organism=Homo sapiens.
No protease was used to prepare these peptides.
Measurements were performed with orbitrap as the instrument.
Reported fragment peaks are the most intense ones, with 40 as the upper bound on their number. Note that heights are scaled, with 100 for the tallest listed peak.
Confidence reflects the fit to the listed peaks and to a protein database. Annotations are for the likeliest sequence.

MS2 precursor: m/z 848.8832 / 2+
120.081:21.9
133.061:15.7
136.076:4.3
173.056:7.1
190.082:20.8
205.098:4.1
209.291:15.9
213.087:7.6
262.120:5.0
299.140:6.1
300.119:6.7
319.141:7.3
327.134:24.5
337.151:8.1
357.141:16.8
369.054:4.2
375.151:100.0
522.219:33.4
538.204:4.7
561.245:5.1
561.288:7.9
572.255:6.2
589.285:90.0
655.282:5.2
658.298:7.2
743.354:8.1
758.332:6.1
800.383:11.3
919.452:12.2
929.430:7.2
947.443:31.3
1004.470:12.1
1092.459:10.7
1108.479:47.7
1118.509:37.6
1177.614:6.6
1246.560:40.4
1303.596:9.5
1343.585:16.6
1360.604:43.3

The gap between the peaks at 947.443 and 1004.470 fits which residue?
Taking the difference yields 57.027, in agreement with glycine (G), residue mass 57.021.

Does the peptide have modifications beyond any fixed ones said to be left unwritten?
No.

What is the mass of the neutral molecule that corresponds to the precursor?
Subtract 1.00728 from the m/z and multiply the result by 2: 1695.752 Da.

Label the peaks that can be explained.
- 120.08: immonium F
- 133.06: y1
- 173.06: y2-NH3
- 190.08: y2
- 205.10: FG internal
- 262.12: FGG internal
- 319.14: y3-H2O
- 337.15: y3
- 561.29: a6
- 572.26: b6-NH3
- 589.29: b6
- 743.35: b8
- 800.38: b9
- 919.45: a10
- 929.43: b10-H2O
- 947.44: b10
- 1004.47: b11
- 1108.48: y12
- 1118.51: b12
- 1246.56: b13
- 1303.60: b14
- 1343.59: b15-NH3
- 1360.60: b15

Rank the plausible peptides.
GRFGGNPGGFGNQGGFGN
Probability correct: 0.99

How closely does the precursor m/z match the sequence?
The m/z should be 848.8824 in theory, so the error is +1.0 ppm.

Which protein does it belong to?
TAR DNA-binding protein 43 (TARDBP, Q13148), residues 274 to 291.